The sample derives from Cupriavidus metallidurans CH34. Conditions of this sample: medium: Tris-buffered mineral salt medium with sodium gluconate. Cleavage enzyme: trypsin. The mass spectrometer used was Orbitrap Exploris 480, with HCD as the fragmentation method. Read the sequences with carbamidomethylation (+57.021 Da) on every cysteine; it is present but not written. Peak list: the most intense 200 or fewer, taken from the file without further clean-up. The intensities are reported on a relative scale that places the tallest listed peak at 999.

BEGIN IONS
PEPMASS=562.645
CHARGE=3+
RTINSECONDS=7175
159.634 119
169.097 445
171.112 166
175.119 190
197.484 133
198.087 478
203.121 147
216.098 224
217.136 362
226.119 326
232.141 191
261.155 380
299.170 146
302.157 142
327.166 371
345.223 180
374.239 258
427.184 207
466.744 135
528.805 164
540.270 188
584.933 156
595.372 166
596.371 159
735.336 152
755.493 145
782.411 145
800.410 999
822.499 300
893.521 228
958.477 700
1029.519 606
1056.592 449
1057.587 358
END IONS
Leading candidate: GSAAVMLYANLHLLGR [0.99]
Bond coverage: 8 of 15; Protein match: Pyridoxal-dependent decarboxylase (Rmet_0460, Q1LR80); Protein positions: 394-409; Precursor neutral mass: 1684.913 Da
Assigned peaks: y1 = 175.119, b3-H2O = 198.087, b3 = 216.098, y2 = 232.141, int. ANL = 299.170, y3 = 345.223, y9^2 = 528.805, y5 = 595.372, y7 = 822.499, y8 = 893.521, y9 = 1056.592, y9 isotope = 1057.587